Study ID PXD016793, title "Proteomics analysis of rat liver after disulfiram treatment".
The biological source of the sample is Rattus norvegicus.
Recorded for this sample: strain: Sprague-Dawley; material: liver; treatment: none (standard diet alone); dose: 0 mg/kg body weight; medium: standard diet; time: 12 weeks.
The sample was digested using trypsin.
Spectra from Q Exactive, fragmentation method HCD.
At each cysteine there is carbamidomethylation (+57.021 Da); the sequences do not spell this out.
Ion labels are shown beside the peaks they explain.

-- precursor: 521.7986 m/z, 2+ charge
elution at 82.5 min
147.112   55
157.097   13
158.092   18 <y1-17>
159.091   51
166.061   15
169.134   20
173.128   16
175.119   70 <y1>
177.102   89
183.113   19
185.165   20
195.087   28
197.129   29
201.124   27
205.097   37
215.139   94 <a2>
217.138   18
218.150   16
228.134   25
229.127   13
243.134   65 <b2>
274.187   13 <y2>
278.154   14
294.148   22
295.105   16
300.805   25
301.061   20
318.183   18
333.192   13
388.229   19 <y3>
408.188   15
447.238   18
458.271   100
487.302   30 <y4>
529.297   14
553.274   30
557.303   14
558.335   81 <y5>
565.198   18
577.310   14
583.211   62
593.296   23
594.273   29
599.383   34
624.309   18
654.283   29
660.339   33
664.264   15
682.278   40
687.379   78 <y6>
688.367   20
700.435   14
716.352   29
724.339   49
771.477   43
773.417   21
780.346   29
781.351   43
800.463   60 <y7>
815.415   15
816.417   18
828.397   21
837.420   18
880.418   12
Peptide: ELLEAVNVR - 99%
Modifications: none
Molecular formula: C45H79N13O15
Calculated mass: 1041.5819 Da
Precursor mass error: +0.8 ppm
Intensity explained: 27%
Protein match: PML nuclear body scaffold (Pml, F1M589)
Precursor neutral mass: 1041.583 Da
Probable second peptide in the scan: HGTDDGVVWM[Oxidation]NWK (3+, m/z 520.90): 147.11 = y1, 195.09 = b2, 333.19 = y2, 447.24 = y3, 583.21 = b6, 594.27 = y4, 682.28 = b7, 780.35 = y5, 781.35 = b8